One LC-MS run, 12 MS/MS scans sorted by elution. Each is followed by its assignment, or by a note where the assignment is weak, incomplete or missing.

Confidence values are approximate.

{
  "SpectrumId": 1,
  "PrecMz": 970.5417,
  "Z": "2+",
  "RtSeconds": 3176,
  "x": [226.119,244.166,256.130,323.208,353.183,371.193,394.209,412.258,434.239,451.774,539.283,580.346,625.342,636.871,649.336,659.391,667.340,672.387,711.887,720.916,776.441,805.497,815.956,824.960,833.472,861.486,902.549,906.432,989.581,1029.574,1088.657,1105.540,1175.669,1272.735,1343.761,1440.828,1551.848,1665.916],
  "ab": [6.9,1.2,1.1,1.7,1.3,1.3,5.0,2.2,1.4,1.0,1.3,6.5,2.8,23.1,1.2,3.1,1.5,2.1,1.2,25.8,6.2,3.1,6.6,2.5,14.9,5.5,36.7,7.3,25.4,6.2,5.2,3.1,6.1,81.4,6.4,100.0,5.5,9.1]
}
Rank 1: SSVPQPAPSVSPPKPAPAPK via the M+1 peak
Probability correct: 0.99
Order not fixed by the main ion series: S1-V3, P13-K14, P15-A16, P17-A18, P19-K20
Peak labels: 1440.828 is y15 | 1272.735 is y13 | 902.549 is y9 | 720.916 is y15^2 | 989.581 is y10 | 636.871 is y13^2 | 833.472 is y17^2 | 226.119 is PQ internal | 580.346 is y6 | 1343.761 is y14 | 776.441 is y16-NH3^2 | 1175.669 is y12 | 1551.848 is y16-NH3 | 1088.657 is y11 | 394.209 is PQPA internal | 805.497 is y8 | 824.960 is y17-NH3^2 | 412.258 is y4 | 672.387 is y14^2 | 323.208 is PPK internal | 667.340 is b7 | 434.239 is PAPAP internal | 371.193 is b4 | 539.283 is PAPSVS internal | 353.183 is b4-H2O | 649.336 is b7-H2O | 244.166 is y2 | 256.130 is b3-H2O

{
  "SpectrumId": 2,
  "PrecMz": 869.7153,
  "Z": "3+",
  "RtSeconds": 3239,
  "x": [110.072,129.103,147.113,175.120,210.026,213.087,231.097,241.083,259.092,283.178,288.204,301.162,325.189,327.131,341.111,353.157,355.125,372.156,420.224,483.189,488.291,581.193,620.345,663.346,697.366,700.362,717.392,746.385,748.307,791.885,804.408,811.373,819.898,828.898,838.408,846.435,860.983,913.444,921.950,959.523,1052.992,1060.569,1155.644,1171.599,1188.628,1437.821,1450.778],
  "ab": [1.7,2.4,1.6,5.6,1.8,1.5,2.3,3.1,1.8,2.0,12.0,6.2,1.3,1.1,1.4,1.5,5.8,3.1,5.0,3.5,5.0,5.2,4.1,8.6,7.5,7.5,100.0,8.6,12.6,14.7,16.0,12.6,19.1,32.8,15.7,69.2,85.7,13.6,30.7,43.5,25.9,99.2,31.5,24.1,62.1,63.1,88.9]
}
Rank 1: EENQDM(ox)SVEDSHQTIEPSISGTR via the M+2 peak
Probability correct: 0.90
Other candidates: EENQ(deam)DM(ox)SVEDSHQTIEPSISGTR via the M+1 peak - 0.05
A deamidated peptide is hard to tell from a heavier isotope of the unmodified one.
Order not fixed by the main ion series: N3-M6, S7-V8, E9-S11, S18-I19, S20-T22
Peak labels (best match): 717.392 is y7 | 1060.569 is y10 | 846.435 is y8 | 1188.628 is y11 | 959.523 is y9 | 828.898 is y15^2 | 921.950 is y17^2 | 1171.599 is y11-NH3 | 819.898 is y15-H2O^2 | 913.444 is y17-NH3^2 | 663.346 is y12^2 | 700.362 is y7-NH3 | 355.125 is b3-H2O | 175.120 is y1 | 420.224 is y4 | 620.345 is y6 | 483.189 is b4-H2O | 372.156 is ENQ internal | 241.083 is b2-H2O | 231.097 is a2 | 259.092 is b2 | 110.072 is immonium H | 353.157 is SHQ internal

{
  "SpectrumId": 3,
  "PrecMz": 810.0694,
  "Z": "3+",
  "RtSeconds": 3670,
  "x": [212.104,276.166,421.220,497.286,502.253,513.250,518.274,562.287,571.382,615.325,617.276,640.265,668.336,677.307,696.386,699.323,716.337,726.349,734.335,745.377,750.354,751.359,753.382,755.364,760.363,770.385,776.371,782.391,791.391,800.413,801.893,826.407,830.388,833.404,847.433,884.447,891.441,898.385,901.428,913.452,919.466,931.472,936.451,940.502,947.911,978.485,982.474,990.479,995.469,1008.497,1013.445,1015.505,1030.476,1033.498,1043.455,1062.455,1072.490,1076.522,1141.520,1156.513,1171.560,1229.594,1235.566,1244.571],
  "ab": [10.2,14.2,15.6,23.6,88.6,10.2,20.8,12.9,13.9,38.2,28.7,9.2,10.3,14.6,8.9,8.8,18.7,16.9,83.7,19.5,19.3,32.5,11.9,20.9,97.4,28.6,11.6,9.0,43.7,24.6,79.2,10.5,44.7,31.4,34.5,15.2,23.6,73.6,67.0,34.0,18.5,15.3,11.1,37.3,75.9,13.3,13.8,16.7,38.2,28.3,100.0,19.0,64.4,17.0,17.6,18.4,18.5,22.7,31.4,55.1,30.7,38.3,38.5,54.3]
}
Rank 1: LAALKDQAEQEAQEANVDPEEK via the M+2 peak
Probability correct: 0.90
Order not fixed by the main ion series: L1-E9, Q10-Q13, P19-K22
Peak labels: 1013.445 is y9-NH3 | 502.253 is y4 | 901.428 is y8 | 1030.476 is y9 | 830.388 is y7 | 940.502 is b9 | 1141.520 is y10-NH3 | 617.276 is y5 | 716.337 is y6 | 699.323 is y6-NH3

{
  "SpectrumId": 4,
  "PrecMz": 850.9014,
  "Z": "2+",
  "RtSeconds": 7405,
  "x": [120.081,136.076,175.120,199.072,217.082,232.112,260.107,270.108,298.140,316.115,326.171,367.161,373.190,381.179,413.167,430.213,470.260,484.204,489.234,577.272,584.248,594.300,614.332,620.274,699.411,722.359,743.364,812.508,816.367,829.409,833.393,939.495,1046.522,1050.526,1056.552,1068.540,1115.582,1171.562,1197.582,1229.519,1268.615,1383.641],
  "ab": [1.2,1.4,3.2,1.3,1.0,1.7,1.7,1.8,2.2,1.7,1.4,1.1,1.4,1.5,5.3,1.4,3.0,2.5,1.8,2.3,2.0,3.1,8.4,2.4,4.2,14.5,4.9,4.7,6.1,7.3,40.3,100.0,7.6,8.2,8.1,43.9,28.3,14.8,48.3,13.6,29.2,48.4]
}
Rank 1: ESVDAEEPVEYLYR via the M+2 peak
Probability correct: 0.99
Order not fixed by the main ion series: E1-S2, P8-E10, Y11-Y13
Peak labels: 939.495 is y7 | 1383.641 is y11 | 1197.582 is y9 | 1068.540 is y8 | 1268.615 is y10 | 614.332 is y4 | 1050.526 is y8-H2O | 413.167 is b4-H2O | 175.120 is y1 | 484.204 is b5-H2O | 298.140 is b3-H2O | 489.234 is PVEY internal | 316.115 is DAE internal | 326.171 is EPV internal | 136.076 is immonium Y | 199.072 is b2-H2O | 217.082 is b2

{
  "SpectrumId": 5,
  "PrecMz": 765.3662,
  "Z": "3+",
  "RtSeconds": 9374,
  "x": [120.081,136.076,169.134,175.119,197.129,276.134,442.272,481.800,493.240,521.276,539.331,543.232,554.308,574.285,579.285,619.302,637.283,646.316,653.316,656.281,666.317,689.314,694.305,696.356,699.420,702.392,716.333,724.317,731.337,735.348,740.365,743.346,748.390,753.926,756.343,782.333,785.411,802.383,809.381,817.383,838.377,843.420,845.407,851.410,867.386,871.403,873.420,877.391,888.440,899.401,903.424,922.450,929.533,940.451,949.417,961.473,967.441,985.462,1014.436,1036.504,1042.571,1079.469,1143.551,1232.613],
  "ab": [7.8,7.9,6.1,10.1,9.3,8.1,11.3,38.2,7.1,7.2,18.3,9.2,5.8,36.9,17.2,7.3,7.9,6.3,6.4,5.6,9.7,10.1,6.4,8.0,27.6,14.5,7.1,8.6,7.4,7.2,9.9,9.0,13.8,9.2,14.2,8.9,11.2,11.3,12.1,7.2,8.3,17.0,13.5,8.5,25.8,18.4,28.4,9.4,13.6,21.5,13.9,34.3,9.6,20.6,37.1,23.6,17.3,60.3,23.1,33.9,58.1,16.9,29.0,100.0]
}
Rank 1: HFGIVGEC(cam)NIQYALDPNSEK via the M+3 peak
Probability correct: 0.80
Other candidates: HFGIVGEC(cam)NIQ(deam)YALDPNSEK via the M+2 peak - 0.05
A deamidated peptide is hard to tell from a heavier isotope of the unmodified one.
Peak labels (best match): 574.285 is y5 | 1036.504 is y9 | 873.420 is y8 | 1014.436 is b9 | 899.401 is b16-NH3^2 | 802.383 is y7 | 689.314 is y6 | 740.365 is b7 | 696.356 is y12^2 | 136.076 is immonium Y | 120.081 is immonium F | 619.302 is b11-H2O^2 | 554.308 is b5

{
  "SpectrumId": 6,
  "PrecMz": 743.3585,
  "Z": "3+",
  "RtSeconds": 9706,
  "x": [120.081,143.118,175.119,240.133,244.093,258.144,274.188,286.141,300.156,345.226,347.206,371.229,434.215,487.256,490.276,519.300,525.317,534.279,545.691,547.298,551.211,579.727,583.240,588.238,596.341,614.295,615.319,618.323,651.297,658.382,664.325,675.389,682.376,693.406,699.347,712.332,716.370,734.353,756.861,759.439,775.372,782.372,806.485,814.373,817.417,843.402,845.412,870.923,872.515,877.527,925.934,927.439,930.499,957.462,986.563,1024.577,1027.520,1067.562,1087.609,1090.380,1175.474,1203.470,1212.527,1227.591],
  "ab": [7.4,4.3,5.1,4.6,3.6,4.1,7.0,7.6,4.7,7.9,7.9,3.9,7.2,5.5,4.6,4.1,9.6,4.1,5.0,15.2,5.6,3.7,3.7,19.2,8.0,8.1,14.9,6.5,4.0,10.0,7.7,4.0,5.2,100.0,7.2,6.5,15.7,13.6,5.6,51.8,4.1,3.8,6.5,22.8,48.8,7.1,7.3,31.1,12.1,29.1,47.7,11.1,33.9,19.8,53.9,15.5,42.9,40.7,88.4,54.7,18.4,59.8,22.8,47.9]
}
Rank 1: AC(cam)NQHC(cam)FDGLFALPAHQLK via the M+1 peak
Probability correct: 0.90
Order not fixed by the main ion series: A1-G9, H16-K19
Peak labels: 693.406 is y6 | 1203.470 is b10 | 1090.380 is b9 | 877.527 is y8 | 1175.474 is a10 | 1024.577 is y9 | 547.298 is PAHQL internal | 525.317 is y4 | 596.341 is y5 | 347.206 is y6^2 | 286.141 is DGL internal | 120.081 is immonium F | 434.215 is PAHQ internal | 806.485 is y7 | 545.691 is b9^2 | 371.229 is y3-NH3

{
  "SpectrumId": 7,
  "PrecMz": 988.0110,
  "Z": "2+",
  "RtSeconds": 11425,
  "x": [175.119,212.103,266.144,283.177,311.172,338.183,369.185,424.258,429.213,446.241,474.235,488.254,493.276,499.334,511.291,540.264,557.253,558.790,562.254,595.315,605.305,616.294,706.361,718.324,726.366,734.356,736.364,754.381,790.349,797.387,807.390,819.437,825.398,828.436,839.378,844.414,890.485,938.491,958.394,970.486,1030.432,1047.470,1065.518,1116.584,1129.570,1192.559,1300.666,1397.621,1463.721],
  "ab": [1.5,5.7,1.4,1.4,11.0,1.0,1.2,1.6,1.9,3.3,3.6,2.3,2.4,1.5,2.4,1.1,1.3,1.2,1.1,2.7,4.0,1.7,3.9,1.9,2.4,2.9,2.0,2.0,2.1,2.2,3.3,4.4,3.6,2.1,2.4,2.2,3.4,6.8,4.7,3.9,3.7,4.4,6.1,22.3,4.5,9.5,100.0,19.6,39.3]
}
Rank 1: SLPNVYPSPEALTELSEK via the M+1 peak
Probability correct: 0.90
Order not fixed by the main ion series: S1-V5, P7-S8, P9-E10, E14-K18
Peak labels: 1300.666 is y12 | 1463.721 is y13 | 1116.584 is y10 | 311.172 is PNV internal | 212.103 is PN internal | 819.437 is y7 | 605.305 is y5 | 706.361 is y6 | 474.235 is PNVY internal | 890.485 is y8 | 493.276 is b5-H2O | 511.291 is b5 | 754.381 is b7-NH3 | 424.258 is LPNV internal | 558.790 is y10^2

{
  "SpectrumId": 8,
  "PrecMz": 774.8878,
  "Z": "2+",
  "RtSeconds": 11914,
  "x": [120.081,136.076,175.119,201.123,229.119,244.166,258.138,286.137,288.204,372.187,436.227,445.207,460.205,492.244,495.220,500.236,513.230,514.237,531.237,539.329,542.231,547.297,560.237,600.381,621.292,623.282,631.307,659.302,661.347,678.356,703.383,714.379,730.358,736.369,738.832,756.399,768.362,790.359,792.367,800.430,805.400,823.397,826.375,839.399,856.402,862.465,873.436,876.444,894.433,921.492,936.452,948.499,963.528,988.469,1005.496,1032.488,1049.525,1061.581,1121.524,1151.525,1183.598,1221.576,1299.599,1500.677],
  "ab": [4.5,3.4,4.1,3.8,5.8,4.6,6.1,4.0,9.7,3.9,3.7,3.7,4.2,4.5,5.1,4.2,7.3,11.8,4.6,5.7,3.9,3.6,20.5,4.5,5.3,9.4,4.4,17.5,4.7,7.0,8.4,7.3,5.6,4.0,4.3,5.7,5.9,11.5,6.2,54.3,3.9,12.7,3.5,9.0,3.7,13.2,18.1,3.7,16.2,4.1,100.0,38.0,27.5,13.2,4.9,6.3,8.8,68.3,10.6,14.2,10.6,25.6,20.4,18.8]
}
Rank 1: IDVN(deam)GIPAFEDVMK
Probability correct: 0.90
Order not fixed by the main ion series: I1-D2, N4-G5, E10-K14
Peak labels: 936.452 is y8 | 1221.576 is y11 | 560.237 is PAFED internal | 659.302 is PAFEDV internal | 839.399 is y7 | 768.362 is y6 | 229.119 is b2 | 621.292 is y5 | 120.081 is immonium F | 500.236 is b5 | 201.123 is a2 | 445.207 is PAFE internal

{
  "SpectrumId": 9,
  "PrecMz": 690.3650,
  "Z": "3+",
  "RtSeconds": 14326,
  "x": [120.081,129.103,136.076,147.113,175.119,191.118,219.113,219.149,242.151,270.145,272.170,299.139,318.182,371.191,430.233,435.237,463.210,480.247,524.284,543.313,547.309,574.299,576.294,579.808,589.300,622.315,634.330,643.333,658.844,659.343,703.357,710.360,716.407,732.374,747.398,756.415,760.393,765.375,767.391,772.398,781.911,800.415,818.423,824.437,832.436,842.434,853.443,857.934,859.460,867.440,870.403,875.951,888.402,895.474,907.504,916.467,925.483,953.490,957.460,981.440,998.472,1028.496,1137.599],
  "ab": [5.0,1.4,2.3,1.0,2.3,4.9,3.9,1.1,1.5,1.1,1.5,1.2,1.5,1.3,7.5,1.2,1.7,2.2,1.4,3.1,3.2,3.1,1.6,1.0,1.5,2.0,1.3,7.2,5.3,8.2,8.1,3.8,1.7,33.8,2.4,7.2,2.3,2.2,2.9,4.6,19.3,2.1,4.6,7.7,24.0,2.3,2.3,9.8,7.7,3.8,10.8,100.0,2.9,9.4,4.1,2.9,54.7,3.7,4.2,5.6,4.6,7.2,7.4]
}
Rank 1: AFVSTVFSALADRPLC(cam)ASR via the M+1 peak
Probability correct: 0.99
Order not fixed by the main ion series: A1-F2, S8-A9, L10-D12, P14-S18
Peak labels: 875.951 is y16^2 | 925.483 is y17^2 | 732.374 is y13^2 | 832.436 is y15^2 | 781.911 is y14^2 | 659.343 is y12^2 iso1 | 703.357 is y6 | 859.460 is y7 | 430.233 is y7^2 | 1028.496 is y9-NH3 | 658.844 is y12^2 | 120.081 is immonium F | 191.118 is a2 | 957.460 is y8-NH3 | 219.113 is b2 | 867.440 is y16-NH3^2 | 175.119 is y1 | 842.434 is y7-NH3 | 318.182 is b3 | 371.191 is ALAD internal | 579.808 is y10^2

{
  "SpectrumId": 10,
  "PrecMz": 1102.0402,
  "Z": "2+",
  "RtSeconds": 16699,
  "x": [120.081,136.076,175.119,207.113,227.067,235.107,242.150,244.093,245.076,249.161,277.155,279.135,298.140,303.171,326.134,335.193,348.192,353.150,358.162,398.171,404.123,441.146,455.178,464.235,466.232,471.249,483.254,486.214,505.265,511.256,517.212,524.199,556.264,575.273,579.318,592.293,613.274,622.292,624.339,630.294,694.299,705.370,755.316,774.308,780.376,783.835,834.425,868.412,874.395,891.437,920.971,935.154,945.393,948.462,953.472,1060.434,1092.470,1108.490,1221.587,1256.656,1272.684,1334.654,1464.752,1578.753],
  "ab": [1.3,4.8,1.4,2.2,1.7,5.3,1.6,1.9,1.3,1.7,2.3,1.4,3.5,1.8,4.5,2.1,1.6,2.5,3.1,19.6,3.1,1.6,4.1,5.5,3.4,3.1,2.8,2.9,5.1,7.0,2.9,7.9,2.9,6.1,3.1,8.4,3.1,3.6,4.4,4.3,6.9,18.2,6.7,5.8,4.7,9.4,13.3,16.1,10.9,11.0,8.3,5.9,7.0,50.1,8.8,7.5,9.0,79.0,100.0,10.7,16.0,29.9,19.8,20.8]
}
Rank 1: AYYLLDEIIC(cam)GGELQETSK via the M+1 peak
Probability correct: 0.99
Order not fixed by the main ion series: A1-Y2, D6-E7, T17-K19
Peak labels: 1221.587 is y11 | 1108.490 is y10 | 948.462 is y9 | 1334.654 is y12 | 1578.753 is y14 | 398.171 is b3 | 705.370 is y6 | 868.412 is b7 | 834.425 is y7 | 891.437 is y8 | 592.293 is y5 | 511.256 is b4 | 575.273 is y5-NH3 | 464.235 is y4 | 235.107 is b2 | 505.265 is YLLD internal | 136.076 is immonium Y | 624.339 is b5 | 404.123 is C(cam)GGE internal | 358.162 is LDE internal | 471.249 is LLDE internal | 277.155 is YL internal | 207.113 is a2 | 335.193 is y3 | 244.093 is GGE internal | 249.161 is YL-CO internal | 227.067 is DE-H2O internal | 242.150 is LQ internal | 245.076 is DE internal

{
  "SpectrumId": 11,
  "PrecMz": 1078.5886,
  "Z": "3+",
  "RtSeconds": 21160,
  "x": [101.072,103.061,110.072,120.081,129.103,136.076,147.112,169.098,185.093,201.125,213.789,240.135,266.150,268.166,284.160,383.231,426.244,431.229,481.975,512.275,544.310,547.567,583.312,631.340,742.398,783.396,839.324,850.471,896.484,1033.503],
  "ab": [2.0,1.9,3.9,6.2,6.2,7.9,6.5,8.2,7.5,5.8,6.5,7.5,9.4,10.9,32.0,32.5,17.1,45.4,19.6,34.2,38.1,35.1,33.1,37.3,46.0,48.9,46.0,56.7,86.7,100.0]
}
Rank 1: SPVVEAPAVYLVSPTEENVQLLLEELHQK via the M+2 peak
Probability correct: 0.85
Order not fixed by the main ion series: S1-P2, P7-V9, Y10-L22, E24-Q28
Peak labels: 896.484 is y7 | 850.471 is b9 | 783.396 is y6 | 431.229 is PAVY internal | 544.310 is PAVYL internal | 512.275 is b5 | 583.312 is b6 | 383.231 is b4 | 284.160 is b3 | 268.166 is PAV internal | 266.150 is b3-H2O | 169.098 is AP internal | 136.076 is immonium Y | 240.135 is APA internal | 185.093 is b2 | 147.112 is y1 | 129.103 is y1-H2O | 110.072 is immonium H | 101.072 is immonium Q

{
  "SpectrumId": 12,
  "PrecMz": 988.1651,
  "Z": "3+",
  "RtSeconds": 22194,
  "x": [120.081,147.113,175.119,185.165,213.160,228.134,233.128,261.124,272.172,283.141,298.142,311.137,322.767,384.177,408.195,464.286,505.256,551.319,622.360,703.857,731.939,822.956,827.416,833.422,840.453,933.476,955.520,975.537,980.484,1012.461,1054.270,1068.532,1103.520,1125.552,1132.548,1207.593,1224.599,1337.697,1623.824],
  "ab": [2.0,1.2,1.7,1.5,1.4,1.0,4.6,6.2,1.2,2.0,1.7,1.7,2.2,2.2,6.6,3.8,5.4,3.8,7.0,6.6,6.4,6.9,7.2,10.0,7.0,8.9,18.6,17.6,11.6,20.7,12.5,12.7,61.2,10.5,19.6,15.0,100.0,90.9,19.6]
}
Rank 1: VLVSNHVSC(cam)LDIPYFISSC(cam)FASFVAK via the M+2 peak
Probability correct: 0.90
Order not fixed by the main ion series: V1-L2, V3-D11, P13-I16, S17-F20, F23-A25
Peak labels: 1224.599 is b11 | 1337.697 is b12 | 1103.520 is y10 | 1207.593 is b11-NH3 | 622.360 is y6 | 408.195 is PYF internal | 261.124 is PY internal | 233.128 is PY-CO internal | 551.319 is y5 | 464.286 is y4 | 120.081 is immonium F | 311.137 is YF internal | 185.165 is a2 | 213.160 is b2 | 147.113 is y1

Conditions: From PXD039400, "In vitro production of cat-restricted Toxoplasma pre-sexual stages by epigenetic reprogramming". Species listed for the study: Homo sapiens and Toxoplasma gondii RH. Recorded for this sample: strain: RH AP2XII-1 mAID / AP2XI-2 mAID; material: infected human foreskin fibroblast cells; genotype: AP2XII-1 and AP2XI-2 conditional double knockdown (auxin-inducible degron); treatment: indole-3-acetic acid (AP2 depletion); time: 48 h; medium: DMEM with 10% fetal bovine serum. The protease here was trypsin. The measurements were made on Q Exactive HF.